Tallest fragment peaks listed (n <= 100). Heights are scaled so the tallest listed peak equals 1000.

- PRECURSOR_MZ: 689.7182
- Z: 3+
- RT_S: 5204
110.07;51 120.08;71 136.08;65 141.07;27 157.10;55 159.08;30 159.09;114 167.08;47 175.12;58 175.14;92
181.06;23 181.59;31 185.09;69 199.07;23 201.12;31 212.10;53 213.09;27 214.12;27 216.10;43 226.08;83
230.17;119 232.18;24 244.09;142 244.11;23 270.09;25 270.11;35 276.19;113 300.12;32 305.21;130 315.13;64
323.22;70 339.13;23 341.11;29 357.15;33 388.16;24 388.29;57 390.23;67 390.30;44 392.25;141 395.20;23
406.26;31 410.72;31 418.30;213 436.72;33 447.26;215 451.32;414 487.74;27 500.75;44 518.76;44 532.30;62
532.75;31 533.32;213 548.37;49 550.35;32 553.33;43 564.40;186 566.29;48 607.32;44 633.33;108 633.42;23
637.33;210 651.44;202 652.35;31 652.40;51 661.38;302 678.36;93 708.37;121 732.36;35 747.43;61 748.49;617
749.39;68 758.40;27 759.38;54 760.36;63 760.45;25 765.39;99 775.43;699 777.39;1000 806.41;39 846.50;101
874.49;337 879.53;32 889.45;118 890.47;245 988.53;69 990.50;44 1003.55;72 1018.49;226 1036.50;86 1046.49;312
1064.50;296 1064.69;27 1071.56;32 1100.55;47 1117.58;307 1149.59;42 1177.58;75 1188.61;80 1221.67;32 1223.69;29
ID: [TMTpro]-LDQNVNEAMPSLK[TMTpro]
Est. probability: 99%
Close rivals: n/a
Modified residues: a TMTpro tag on the N-terminus and a TMTpro tag on K13 | Formula: C77[13C]14H153N19[15N]4O28S | Monoisotopic mass: 2066.1327 Da | Intensity explained: 40% | Bonds covered: 12 of 12
Fragment matches: {"305.21": "whole tag", "315.13": "internal NEA", "390.30": "a1", "418.30": "b1", "451.32": "y1", "533.32": "b2", "564.40": "y2", "633.42": "y3-H2O", "651.44": "y3", "661.38": "b3", "747.43": "a4", "748.49": "y4", "758.40": "b4-NH3", "775.43": "b4", "846.50": "a5", "874.49": "b5", "879.53": "y5", "988.53": "b6", "1100.55": "b7-NH3", "1117.58": "b7", "1188.61": "b8"}

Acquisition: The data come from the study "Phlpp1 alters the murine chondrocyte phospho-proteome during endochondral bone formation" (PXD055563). The sample was prepared from Mus musculus. Sample details: material: chondrocytes; extract: total protein (unenriched); fraction: 05. The proteins were cleaved with trypsin. Source instrument: Orbitrap Fusion Lumos.